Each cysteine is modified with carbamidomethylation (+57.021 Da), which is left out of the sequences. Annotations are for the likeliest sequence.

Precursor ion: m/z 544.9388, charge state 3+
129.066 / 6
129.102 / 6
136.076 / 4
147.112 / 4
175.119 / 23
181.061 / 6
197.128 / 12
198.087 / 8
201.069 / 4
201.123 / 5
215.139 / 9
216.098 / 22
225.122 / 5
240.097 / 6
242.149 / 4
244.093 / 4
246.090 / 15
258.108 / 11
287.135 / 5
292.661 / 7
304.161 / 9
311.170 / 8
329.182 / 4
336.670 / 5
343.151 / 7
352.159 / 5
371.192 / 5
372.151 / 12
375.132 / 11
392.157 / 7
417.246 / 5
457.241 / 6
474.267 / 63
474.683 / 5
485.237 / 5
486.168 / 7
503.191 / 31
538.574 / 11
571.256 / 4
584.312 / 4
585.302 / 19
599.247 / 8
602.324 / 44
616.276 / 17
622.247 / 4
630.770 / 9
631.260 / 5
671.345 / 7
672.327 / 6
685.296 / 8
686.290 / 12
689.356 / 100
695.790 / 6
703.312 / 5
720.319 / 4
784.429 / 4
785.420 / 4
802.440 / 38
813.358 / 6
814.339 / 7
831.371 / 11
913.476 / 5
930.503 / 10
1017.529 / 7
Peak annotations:
y(1) 175.119
int(SQ-H2O) 198.087
int(IS) 201.123
int(SQ) 216.098
int(EQ-H2O) 240.097
int(QI) 242.149
int(NE) 244.093
b(2) 246.090
int(EQ) 258.108
y(2)-NH3 287.135
y(5)-H2O^2 292.661
y(2) 304.161
int(QIS-H2O) 311.170
int(QIS) 329.182
y(6)-NH3^2 336.670
int(EQI) 371.192
int(NEQ) 372.151
b(3) 375.132
y(3) 417.246
y(4)-NH3 457.241
y(4) 474.267
int(NEQI) 485.237
b(4)-NH3 486.168
b(4) 503.191
y(5)-H2O 584.312
y(5)-NH3 585.302
b(5)-NH3 599.247
y(5) 602.324
b(5) 616.276
y(6)-H2O 671.345
y(6)-NH3 672.327
b(6)-H2O 685.296
y(6) 689.356
b(6) 703.312
y(7)-H2O 784.429
y(7)-NH3 785.420
y(7) 802.440
b(7)-H2O 813.358
b(7)-NH3 814.339
b(7) 831.371
y(8)-NH3 913.476
y(8) 930.503
y(9) 1017.529
Match: MNEQISQLSQGIER
Confidence in the match: 99%
Mods: none; Molecular formula: C66H113N21O25S; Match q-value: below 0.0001; From protein: Spore coat protein (Inner coat) (BATR1942_17800, A0ABM5M2W8); Taxon: Bacillus atrophaeus; Observed mass: 1631.795 Da; Residues the ladder does not order: M1-N2

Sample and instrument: Sample species: Bacillus atrophaeus ATCC 9372. Sample conditions: strain: ATCC 9372; material: spores; extract: SDS-PAGE single band, trypsin digest. Protease used: trypsin. Tandem mass spectra were obtained on Q Exactive HF.